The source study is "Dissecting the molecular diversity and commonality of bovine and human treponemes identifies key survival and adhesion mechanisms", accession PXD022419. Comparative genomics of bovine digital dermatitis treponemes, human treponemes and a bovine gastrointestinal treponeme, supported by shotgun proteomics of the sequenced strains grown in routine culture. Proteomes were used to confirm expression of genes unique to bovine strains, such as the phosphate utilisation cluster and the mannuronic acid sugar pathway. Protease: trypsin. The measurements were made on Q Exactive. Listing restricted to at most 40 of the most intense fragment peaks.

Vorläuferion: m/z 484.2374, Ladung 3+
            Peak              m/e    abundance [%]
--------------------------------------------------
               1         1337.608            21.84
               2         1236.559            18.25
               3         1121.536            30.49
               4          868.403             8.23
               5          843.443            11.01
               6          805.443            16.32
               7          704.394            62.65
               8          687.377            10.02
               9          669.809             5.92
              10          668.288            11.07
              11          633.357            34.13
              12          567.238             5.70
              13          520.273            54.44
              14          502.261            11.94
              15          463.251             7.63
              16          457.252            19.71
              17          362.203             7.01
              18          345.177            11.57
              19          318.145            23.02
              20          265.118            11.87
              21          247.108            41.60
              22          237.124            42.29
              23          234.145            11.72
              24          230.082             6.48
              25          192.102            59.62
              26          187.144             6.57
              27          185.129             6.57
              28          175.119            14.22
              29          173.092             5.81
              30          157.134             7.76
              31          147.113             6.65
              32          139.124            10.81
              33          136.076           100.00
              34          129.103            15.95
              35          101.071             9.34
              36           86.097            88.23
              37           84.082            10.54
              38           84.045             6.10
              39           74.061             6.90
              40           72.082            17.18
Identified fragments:
  74.061 immonium T
  84.045 immonium E-H2O
  86.097 immonium L/I
  101.071 immonium Q
  136.076 immonium Y
  175.119 y1
  187.144 a2
  457.252 y4
  843.443 y7
  1121.536 y9
  1236.559 y10
  1337.608 y11
Call: ITDYDRTEPGQR [95%]
Chemical formula: C60H95N19O23 | Bond coverage: 6 of 11 | From protein: Spermidine/putrescine import ATP-binding protein PotA (potA, A0AAF1DBD2) | Precursor neutral mass: 1449.690 Da
Apparently also in the isolation window: YTAIGTQSK/2 at m/z 484.76, with y1 147.113, y2 234.145, b2 265.118, y3 362.203, y4 463.251, y5 520.273, y6 633.357, y7 704.394, y8 805.443